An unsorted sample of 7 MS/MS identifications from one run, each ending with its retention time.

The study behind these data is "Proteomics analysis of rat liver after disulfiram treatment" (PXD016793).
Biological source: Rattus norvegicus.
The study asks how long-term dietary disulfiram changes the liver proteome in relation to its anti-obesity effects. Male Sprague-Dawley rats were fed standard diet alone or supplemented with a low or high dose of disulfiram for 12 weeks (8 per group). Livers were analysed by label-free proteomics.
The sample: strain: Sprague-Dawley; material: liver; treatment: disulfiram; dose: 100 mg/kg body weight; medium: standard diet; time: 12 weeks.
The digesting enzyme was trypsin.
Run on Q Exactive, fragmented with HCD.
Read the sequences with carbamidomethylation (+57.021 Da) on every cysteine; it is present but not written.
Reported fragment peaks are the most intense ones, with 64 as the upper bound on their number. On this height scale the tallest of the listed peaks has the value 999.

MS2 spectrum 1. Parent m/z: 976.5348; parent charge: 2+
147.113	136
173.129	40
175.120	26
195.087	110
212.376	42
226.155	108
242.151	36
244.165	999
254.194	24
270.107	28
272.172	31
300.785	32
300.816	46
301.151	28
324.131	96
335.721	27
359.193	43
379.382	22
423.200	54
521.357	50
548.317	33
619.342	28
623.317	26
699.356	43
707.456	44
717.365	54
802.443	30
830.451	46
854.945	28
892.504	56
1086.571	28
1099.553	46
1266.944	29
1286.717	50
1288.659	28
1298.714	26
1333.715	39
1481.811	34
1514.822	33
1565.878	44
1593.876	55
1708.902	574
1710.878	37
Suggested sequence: GHEVTVLRPSASVFLDPK
Confidence in the match: 99%
Annotated peaks:
mz,ion
244.165,y2
1708.902,b16
147.113,y1
195.087,b2
226.155,y2-18
324.131,b3
892.504,b8
1593.876,b15
423.200,b4
1565.878,a15
359.193,y3
1333.715,b13
619.342,y5
623.317,b6
RT (min): 95.6

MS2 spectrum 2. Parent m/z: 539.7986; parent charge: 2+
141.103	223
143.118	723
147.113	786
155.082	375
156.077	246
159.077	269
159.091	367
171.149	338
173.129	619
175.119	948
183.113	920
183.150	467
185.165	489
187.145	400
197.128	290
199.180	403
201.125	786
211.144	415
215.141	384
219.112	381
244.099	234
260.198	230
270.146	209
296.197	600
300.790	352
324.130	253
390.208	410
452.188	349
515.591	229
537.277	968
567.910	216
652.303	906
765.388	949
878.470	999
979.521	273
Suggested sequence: VTLLDFGASR
Confidence in the match: 99%
Annotated peaks:
mz,ion
878.470,y8
537.277,y5
765.388,y7
175.119,y1
183.113,b2-18
652.303,y6
201.125,b2
173.129,a2
296.197,b3-18
390.208,y4
979.521,y9
159.077,int AS
RT (min): 104.4

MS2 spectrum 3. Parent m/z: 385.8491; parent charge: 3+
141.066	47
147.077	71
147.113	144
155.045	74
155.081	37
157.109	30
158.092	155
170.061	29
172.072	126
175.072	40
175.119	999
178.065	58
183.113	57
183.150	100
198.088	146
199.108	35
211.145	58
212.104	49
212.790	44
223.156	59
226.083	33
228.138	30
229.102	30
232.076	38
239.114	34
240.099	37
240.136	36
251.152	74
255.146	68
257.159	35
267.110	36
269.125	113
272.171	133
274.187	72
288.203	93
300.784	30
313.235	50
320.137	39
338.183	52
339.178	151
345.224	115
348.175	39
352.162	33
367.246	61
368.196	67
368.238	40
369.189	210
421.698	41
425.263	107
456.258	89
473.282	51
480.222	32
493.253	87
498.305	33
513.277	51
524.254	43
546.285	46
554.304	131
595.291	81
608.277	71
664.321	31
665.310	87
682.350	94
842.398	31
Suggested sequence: GNAACQEHLR
Confidence in the match: 99%
Annotated peaks:
mz,ion
175.119,y1
158.092,y1-17
554.304,y4
172.072,b2
425.263,y3
288.203,y2
155.045,b2-17
421.698,y6(2+)
226.083,b3-17
842.398,y6
157.109,y1-18
RT (min): 24.8

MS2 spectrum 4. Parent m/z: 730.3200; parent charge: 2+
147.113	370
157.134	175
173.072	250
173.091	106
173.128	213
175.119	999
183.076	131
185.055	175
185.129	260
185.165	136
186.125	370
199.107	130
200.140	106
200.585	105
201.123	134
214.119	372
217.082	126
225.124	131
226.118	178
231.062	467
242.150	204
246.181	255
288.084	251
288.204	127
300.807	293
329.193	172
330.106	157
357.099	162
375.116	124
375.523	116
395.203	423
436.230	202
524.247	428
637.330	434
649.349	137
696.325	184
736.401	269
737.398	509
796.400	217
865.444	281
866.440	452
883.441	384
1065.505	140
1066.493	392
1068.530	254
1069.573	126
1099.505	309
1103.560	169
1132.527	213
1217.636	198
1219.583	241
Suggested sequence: EACDTSFNVNFR
Confidence in the match: 99%
Annotated peaks:
mz,ion
175.119,y1
883.441,y7
1099.505,y9
865.444,y7-18
796.400,y6
436.230,y3
649.349,y5
183.076,b2-18
173.091,a2
RT (min): 83.4

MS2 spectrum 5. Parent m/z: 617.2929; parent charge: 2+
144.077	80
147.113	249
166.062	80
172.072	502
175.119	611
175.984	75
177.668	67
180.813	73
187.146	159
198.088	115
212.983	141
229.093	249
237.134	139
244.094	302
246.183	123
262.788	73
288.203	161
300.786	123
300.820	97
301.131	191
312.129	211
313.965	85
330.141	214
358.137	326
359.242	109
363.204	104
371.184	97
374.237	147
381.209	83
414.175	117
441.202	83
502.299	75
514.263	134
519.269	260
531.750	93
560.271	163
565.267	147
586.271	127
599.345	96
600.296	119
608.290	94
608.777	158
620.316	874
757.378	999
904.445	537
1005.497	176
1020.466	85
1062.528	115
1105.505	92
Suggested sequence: NGGTFHTCALR
Confidence in the match: 99%
Annotated peaks:
mz,ion
757.378,y6
620.316,y5
175.119,y1
904.445,y7
172.072,b2
519.269,y4
229.093,b3
330.141,b4
312.129,b4-18
1005.497,y8
560.271,y10(2+)
288.203,y2
608.777,precursor-17(2+)
1062.528,y9
359.242,y3
608.290,precursor-18(2+)
144.077,a2
RT (min): 42.5

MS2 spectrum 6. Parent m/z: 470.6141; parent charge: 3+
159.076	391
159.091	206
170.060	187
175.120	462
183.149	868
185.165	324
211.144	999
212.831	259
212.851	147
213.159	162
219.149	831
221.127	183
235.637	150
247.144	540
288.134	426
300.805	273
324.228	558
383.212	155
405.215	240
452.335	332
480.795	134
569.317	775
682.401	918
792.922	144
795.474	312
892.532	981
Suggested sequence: GTFVIPLLVSAHR
Confidence in the match: 99%
Annotated peaks:
mz,ion
211.144,int IP
892.532,y8
682.401,y6
183.149,int IP-28
219.149,int FV-28
569.317,y5
324.228,int IPL
247.144,int FV
175.120,y1
288.134,b3-18
159.076,b2
185.165,int VI-28
795.474,y7
405.215,b4
213.159,int VI
383.212,y3
RT (min): 129.4

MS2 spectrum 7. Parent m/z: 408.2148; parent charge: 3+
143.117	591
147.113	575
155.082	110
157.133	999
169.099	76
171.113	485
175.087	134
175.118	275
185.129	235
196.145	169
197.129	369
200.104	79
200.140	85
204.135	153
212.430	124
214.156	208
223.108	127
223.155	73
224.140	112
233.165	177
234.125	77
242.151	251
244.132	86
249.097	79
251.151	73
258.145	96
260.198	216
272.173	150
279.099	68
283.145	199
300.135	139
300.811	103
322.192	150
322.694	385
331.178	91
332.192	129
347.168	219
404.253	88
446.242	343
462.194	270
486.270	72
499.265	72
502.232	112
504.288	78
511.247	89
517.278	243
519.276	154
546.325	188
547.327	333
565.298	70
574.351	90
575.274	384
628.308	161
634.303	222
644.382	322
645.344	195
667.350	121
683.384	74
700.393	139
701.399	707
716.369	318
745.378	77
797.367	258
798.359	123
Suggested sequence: AIQLYDDKEK
Confidence in the match: 99%
Annotated peaks:
mz,ion
157.133,a2
147.113,y1
797.367,y6
185.129,b2
634.303,y5
519.276,y4
258.145,y2-18
511.247,y8-17(2+)
404.253,y3
Likely also present: AGLLDGDR, charge 2, m/z 408.71; its peaks: y1 175.118, b3 242.151, y3 347.168, y4 462.194, y5 575.274
RT (min): 48.2